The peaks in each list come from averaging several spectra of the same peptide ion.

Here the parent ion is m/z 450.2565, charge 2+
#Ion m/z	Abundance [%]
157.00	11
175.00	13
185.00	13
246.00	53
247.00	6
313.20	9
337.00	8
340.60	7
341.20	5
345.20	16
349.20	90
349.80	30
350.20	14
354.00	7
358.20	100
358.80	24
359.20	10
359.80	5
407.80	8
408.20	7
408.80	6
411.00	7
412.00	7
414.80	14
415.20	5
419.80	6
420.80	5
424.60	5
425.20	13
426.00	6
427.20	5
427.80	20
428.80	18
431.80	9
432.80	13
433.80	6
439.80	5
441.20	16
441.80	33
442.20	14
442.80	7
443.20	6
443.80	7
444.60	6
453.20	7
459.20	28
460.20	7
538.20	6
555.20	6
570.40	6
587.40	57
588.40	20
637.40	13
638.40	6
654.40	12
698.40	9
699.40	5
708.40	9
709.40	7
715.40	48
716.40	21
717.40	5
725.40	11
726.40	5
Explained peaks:
a2 or y1-H2O	157.00
y1	175.00
b2	185.00
y2	246.00
b3	313.20
y3	345.20
y6^2	358.20
y7^2	414.80
y4	459.20
y4 iso1	460.20
b5-NH3	538.20
b5	555.20
y5	587.40
y5 iso1	588.40
b6-NH3	637.40
b6-NH3 iso1	638.40
b6	654.40
y6-NH3	698.40
y6-NH3 iso1	699.40
b7-NH3	708.40
y6	715.40
y6 iso1	716.40
b7	725.40
b7 iso1	726.40
Proposed peptide: ALQQNVAR (prob. 99%)
PTMs: none
Elemental formula: C37H66N14O12
Intensity explained: 51%
Bonds covered: 7 of 7
Order not fixed by the main ion series: none

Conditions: The biological material was derived from Danio rerio. Which fragmentation method? CID. Fragments were measured at unit resolution, so match them within 0.5 m/z.